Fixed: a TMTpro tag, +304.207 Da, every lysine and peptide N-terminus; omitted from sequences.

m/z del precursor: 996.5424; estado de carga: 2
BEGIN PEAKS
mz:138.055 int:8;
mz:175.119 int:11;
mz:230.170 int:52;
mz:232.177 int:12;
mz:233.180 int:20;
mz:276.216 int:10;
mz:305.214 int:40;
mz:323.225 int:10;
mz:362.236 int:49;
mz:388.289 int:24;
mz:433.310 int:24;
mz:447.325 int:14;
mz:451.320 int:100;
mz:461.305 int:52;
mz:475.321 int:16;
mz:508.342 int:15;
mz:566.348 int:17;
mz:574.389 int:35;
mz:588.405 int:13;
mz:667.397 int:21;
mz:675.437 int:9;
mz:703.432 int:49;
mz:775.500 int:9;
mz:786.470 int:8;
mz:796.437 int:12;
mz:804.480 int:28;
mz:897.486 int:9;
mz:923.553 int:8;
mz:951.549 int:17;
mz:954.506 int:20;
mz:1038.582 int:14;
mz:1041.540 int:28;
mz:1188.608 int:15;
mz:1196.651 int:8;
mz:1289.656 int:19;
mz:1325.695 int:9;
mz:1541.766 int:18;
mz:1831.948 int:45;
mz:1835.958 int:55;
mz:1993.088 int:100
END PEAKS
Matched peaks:
451.320  y1
461.305  b2
703.432  b4
362.236  b1
305.214  tag ion
574.389  b3
1041.540  y7
804.480  b5
433.310  a2
667.397  y3
954.506  y6
1289.656  y9
1541.766  b12
566.348  y2
951.549  b6
1188.608  y8
1038.582  b7
796.437  y4
675.437  a4
897.486  y5
1325.695  b10
786.470  b5-H2O
1196.651  b9
923.553  a6
Leading candidate: GVLETFSGTETN[Deamidated]K
Posterior probability: 99%
Not ruled out: none
Modifications: deamidation on N12
Matched intensity: 60%
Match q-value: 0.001
From protein: GTP:AMP phosphotransferase AK3, mitochondrial (AK3, Q9UIJ7)
Protein positions: 191-203
Taxon: Homo sapiens
Observed mass: 1991.070 Da
Order not fixed by the main ion series: none

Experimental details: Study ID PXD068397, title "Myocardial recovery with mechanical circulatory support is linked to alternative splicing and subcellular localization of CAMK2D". Taxonomy: Homo sapiens. Digestion enzyme: trypsin. Mass spectrometer: Q Exactive HF-X. Processing: isotope clusters collapsed and converted to charge 1; other peaks left as measured.